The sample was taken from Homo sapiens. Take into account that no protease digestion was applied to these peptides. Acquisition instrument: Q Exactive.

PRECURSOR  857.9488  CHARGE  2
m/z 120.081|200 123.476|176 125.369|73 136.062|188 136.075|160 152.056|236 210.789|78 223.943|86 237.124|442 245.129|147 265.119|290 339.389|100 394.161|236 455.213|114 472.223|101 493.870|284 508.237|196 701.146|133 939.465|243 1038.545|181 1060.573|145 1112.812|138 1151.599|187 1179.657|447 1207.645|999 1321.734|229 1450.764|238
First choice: TYEIGIVRQFPFSSA
Probability correct: 99%
Modified residues: none; Molecular formula: C80H119N19O23; Calculated mass: 1713.8726 Da; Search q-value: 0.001; Protein match: Polyamine-transporting ATPase 13A3 (ATP13A3, Q9H7F0); Residues: 617-631; Protein's organism: Homo sapiens; Residues whose order the peaks leave open: T1-Y2, I4-G5, R8-Q9, P11-A15
Marked peaks:
120.081  imm(F)
136.075  imm(Y)
237.124  a(2)
245.129  internal FP
265.119  b(2)
394.161  b(3)
508.237  y(5)
939.465  y(8)
1038.545  y(9)
1060.573  b(9)
1151.599  y(10)
1179.657  a(10)
1207.645  b(10)
1321.734  y(12)
1450.764  y(13)